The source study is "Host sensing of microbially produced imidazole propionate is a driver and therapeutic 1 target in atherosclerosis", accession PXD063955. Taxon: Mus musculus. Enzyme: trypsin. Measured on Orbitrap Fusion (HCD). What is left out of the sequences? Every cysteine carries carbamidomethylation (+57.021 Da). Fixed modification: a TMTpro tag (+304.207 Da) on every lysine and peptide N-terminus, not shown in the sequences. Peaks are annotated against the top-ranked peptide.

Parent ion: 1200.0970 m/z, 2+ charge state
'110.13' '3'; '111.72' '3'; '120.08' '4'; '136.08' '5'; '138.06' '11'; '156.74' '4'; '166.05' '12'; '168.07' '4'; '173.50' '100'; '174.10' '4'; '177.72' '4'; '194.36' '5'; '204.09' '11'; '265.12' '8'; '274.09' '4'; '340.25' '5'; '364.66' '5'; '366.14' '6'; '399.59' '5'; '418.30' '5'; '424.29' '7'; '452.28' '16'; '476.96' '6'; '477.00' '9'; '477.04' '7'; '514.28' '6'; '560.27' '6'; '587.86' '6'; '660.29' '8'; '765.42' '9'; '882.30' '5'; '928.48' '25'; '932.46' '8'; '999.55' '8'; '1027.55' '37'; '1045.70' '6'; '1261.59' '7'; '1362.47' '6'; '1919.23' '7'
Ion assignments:
y1: 166.05
y2: 265.12
b1: 452.28
b4: 765.42
b5: 928.48
b6: 1027.55
a1: 424.29
a6: 999.55
PTVFD internal: 560.27
imm(F): 120.08
imm(Y): 136.08
Possible peptides:
* FPSEYVPTVFDNYAVTVM[Oxidation] (strong)
Modified residues: oxidation on M18
Formula: C106[13C]7H164N20[15N]2O33S
Calculated mass: 2398.1727 Da
Error: +2.8 ppm
Bond coverage: 6 of 17
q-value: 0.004
Protein match: Cell division control protein 42 homolog (Cdc42, P60766)
Position in protein: 28-45
Protein's organism: Mus musculus
Observed mass: 2398.179 Da
Specificity: one end was not made by the enzyme
Residues the ladder does not order: P2-E4, P7-T16